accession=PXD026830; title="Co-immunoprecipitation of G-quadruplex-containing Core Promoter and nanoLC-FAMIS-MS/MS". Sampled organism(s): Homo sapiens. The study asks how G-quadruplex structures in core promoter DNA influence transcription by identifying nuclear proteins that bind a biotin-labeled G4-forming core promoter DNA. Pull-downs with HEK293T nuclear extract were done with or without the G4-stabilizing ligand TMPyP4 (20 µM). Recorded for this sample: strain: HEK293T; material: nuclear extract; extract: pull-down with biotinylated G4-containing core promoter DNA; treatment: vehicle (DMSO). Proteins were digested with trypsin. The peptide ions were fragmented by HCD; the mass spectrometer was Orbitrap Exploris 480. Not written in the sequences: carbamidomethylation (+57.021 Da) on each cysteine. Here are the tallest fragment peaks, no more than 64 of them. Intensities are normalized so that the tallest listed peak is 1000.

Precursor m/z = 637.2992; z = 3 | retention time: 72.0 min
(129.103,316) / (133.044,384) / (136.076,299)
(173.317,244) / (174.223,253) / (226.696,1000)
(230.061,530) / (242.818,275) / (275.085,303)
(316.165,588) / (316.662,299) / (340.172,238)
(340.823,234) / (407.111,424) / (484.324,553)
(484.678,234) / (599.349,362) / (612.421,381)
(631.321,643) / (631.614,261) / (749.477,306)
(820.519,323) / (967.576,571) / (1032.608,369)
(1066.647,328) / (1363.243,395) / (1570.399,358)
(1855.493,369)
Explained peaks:
484.32  y4
612.42  y5 +K
749.48  y6 +H
820.52  y7 +A
967.58  y8 +F
1066.65  y9 +V
599.35  y10++ +M
275.09  b2 +CN
133.04  a1
631.61  precursor-NH3+++
136.08  imm. Y
Likeliest peptide: CNYCDMVFAHKPVLR [99%]
Elemental formula: C83H128N24O22S3
Mass error: -2.1 ppm
Matched intensity: 38%
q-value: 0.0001
From protein: Zinc finger and BTB domain-containing protein 26 (ZBTB26, Q9HCK0)
Position in protein: 356-370
Protein's organism: Homo sapiens
Order taken from the database: C1-N2, Y3-D5, P12-R15